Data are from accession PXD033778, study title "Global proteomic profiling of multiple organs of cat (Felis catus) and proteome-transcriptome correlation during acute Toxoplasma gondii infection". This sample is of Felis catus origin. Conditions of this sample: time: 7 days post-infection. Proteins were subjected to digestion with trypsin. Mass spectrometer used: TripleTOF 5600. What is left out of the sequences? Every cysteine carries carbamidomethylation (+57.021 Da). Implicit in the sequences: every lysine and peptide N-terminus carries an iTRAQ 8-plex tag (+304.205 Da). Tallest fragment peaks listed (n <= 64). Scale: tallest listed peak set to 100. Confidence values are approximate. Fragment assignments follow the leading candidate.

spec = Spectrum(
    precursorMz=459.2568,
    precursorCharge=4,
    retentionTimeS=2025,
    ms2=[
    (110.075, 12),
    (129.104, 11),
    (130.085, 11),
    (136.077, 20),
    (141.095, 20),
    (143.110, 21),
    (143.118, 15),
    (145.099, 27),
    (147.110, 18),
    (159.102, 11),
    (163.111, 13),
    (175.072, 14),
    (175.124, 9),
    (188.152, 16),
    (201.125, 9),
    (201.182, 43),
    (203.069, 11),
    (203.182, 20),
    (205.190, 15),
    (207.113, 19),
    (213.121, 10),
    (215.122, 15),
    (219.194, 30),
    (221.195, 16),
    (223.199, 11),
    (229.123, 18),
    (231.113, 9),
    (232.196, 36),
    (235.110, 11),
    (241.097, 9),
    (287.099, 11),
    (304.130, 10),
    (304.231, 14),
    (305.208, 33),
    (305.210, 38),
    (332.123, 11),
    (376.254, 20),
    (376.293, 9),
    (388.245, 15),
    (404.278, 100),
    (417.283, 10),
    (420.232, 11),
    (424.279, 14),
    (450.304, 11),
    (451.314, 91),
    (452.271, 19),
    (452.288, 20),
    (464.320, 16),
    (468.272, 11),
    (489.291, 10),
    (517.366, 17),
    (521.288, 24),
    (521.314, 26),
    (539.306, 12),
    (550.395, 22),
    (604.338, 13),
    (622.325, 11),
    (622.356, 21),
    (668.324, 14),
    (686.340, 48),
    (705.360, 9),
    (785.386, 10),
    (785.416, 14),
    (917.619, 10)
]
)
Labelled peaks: 305.210 -> cleaved tag; 424.279 -> a1; 451.314 -> y1; 452.288 -> b1; 539.306 -> b2; 550.395 -> y2; 668.324 -> b3-H2O; 686.340 -> b3; 785.416 -> b4
Shortlist:
#1 FSM[+15.9949]VVEDGVVK (98%)
Chemical formula: C68[13C]14H136N18[15N]2O24S; Mass error: -10.2 ppm; Cleavages seen: 6 of 10; Protein match: Peroxiredoxin-5 (A0ABI7YRC6); Location: 127-137; Protein's organism: Felis catus; Neutral mass: 1832.998 Da